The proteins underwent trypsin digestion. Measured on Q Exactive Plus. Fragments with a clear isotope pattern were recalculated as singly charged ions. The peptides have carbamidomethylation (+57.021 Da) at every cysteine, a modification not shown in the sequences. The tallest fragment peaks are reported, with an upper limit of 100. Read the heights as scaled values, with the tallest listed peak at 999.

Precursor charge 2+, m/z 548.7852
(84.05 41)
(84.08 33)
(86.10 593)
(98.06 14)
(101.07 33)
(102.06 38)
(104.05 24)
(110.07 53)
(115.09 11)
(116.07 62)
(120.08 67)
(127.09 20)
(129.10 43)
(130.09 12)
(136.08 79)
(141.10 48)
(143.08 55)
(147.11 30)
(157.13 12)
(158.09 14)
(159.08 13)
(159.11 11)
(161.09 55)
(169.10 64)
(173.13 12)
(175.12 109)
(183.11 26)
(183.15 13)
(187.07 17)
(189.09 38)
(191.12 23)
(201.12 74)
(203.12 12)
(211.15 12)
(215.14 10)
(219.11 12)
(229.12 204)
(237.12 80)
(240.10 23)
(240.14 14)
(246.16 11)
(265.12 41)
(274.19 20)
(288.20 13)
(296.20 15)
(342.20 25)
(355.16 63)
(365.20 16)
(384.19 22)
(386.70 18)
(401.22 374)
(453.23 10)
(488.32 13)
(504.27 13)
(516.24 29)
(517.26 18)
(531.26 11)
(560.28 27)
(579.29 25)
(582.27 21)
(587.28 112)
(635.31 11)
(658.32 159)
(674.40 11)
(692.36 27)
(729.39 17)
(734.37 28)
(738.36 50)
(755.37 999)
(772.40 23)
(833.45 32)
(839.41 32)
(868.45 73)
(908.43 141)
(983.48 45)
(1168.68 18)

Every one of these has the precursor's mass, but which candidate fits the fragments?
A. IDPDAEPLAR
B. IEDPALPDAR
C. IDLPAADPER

C

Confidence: secure
Peak assignments: 175.12 -> y1 +R | 401.22 -> y3 +PE | 516.24 -> y4 +D | 587.28 -> y5 +A | 658.32 -> y6 +A | 755.37 -> y7 +P | 868.45 -> y8 +L | 983.48 -> y9 +D | 229.12 -> b2 +ID | 342.20 -> b3 +L | 158.09 -> y1-NH3 | 384.19 -> y3-NH3 | 201.12 -> a2 | 115.09 -> internal AA-CO | 141.10 -> internal PA-CO | 143.08 -> internal AA | 159.08 -> internal AD-CO | 169.10 -> internal PA | 183.15 -> internal LP-CO | 187.07 -> internal AD | 211.15 -> internal LP | 240.14 -> internal PAA | 355.16 -> internal PAAD | 84.05 -> immonium E-H2O | 86.10 -> immonium L/I | 102.06 -> immonium E